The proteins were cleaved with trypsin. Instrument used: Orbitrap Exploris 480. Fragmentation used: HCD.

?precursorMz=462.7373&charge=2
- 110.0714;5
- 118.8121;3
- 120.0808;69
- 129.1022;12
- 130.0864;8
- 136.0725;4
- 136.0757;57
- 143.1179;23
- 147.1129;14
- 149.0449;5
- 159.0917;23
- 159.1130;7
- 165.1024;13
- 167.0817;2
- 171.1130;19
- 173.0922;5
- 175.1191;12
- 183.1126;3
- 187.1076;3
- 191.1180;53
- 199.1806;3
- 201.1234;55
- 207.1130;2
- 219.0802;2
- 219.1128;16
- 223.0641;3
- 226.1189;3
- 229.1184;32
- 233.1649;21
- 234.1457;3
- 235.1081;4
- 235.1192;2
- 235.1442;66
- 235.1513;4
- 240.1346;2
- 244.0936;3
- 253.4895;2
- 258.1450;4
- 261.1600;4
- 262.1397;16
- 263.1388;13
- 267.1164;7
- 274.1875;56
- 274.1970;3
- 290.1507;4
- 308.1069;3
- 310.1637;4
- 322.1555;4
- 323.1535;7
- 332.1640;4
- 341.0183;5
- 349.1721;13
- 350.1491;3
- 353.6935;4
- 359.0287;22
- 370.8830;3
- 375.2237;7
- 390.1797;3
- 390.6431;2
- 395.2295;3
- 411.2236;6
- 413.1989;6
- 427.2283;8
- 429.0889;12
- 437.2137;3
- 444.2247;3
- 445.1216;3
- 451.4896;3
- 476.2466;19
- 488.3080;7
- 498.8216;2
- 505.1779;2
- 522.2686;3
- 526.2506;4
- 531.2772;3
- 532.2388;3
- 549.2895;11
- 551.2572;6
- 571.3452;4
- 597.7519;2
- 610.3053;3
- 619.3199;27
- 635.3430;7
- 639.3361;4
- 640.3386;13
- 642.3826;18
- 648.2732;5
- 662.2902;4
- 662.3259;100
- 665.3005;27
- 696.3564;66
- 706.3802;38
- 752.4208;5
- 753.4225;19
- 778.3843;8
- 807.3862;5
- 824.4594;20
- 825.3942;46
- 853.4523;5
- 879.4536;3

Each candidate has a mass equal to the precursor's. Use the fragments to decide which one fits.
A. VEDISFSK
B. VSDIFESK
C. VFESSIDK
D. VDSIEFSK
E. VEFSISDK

E, sequence VEFSISDK. The matched b and y ions number 6 for A, 5 for B, 6 for C, 4 for D and 8 for E.

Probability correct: 99%
Peaks accounted for: 120.0808 = imm(F); 129.1022 = y(1)-H2O; 130.0864 = y(1)-NH3; 147.1129 = y(1); 201.1234 = a(2); 229.1184 = b(2); 262.1397 = y(2); 349.1721 = y(3); 413.1989 = y(7) 2+; 531.2772 = y(5)-H2O; 549.2895 = y(5); 696.3564 = y(6); 807.3862 = y(7)-H2O; 825.3942 = y(7)
Likely also present: AFAM[+15.9949]IIDK (2+), giving 219.1128 = b(2); 290.1507 = b(3); 375.2237 = y(3); 488.3080 = y(4); 635.3430 = y(5); 706.3802 = y(6); 778.3843 = b(7); 853.4523 = y(7)